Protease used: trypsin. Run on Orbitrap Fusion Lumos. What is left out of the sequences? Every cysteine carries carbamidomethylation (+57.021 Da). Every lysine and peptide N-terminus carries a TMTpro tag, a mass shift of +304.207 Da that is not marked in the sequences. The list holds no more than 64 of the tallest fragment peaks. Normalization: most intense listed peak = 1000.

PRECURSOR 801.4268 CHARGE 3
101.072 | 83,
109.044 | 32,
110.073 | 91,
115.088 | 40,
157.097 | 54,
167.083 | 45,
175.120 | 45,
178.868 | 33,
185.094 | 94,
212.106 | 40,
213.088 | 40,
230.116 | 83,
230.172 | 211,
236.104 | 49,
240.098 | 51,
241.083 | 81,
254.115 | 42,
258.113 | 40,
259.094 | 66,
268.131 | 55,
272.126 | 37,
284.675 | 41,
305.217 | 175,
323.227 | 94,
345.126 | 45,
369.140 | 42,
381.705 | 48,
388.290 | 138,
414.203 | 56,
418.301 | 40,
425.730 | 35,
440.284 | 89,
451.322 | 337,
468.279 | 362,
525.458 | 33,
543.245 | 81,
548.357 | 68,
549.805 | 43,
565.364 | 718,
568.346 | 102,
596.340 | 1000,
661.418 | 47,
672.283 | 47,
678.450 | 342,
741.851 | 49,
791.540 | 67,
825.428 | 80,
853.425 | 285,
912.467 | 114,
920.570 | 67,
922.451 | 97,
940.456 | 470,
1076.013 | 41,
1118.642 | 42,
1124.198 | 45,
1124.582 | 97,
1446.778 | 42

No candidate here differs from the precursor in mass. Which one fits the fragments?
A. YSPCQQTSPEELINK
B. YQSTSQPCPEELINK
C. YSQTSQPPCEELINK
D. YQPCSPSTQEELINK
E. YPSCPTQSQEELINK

D. Ion matches (b and y): 7 for A, 7 for B, 6 for C, 9 for D and 6 for E.

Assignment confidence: 99%
What each peak is: 101.072 imm. Q; 157.097 internal-SP-CO; 167.083 internal-SP-H2O; 185.094 internal-SP; 230.116 internal-TQ; 241.083 internal-EE-H2O; 254.115 internal-SPS-H2O; 259.094 internal-EE; 272.126 internal-SPS; 305.217 tag ion; 345.126 internal-PCS; 414.203 internal-PSTQ; 440.284 a1; 451.322 y1; 468.279 b1; 543.245 internal-PSTQE; 565.364 y2; 568.346 a2; 596.340 b2; 661.418 y3-NH3; 672.283 internal-PSTQEE; 678.450 y3; 791.540 y4; 825.428 a4; 853.425 b4; 912.467 a5; 920.570 y5; 922.451 b5-H2O; 940.456 b5